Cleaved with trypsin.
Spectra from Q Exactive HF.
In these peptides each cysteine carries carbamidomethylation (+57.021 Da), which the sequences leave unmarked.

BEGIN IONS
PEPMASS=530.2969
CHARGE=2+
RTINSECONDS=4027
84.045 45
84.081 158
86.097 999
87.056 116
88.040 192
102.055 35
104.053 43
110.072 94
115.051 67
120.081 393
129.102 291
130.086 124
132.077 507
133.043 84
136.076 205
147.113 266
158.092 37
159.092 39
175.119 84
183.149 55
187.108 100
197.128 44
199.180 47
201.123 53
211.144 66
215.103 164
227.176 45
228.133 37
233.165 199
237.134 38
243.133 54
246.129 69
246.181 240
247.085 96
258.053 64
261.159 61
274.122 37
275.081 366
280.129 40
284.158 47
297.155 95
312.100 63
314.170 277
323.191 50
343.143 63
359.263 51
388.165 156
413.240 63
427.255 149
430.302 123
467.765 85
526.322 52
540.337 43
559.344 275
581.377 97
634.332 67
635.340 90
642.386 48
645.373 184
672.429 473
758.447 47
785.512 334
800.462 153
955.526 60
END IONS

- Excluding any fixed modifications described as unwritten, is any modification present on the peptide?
  None.

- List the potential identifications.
  NCLIEALVK
Posterior probability: 99%
Could also be: none in contention

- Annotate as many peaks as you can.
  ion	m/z
y(1)	147.113
y(2)	246.181
y(3)	359.263
y(4)	430.302
y(5)	559.344
y(6)	672.429
y(7)	785.512
b(2)	275.081
b(3)	388.165
y(1)-H2O	129.102
y(1)-NH3	130.086
b(2)-NH3	258.053
a(1)	87.056
a(2)	247.085
int LI-CO	199.180
int LI	227.176
int IE	243.133
int CL-CO	246.129
int CL	274.122
int IEA	314.170
int EALV	413.240
int LIEA	427.255
immonium E-H2O	84.045
immonium K-NH3	84.081
immonium L/I	86.097
immonium E	102.055
immonium C(cam)	133.043

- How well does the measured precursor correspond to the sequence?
  The calculated m/z is 530.2970, so the error is -0.2 ppm.

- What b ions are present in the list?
  b2 and b3.

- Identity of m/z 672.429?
  m/z 672.429 is due to y(6), that is, the last 6 residues (IEALVK), charge 1+.

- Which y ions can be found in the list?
  y1, y2, y3, y4, y5, y6 and y7.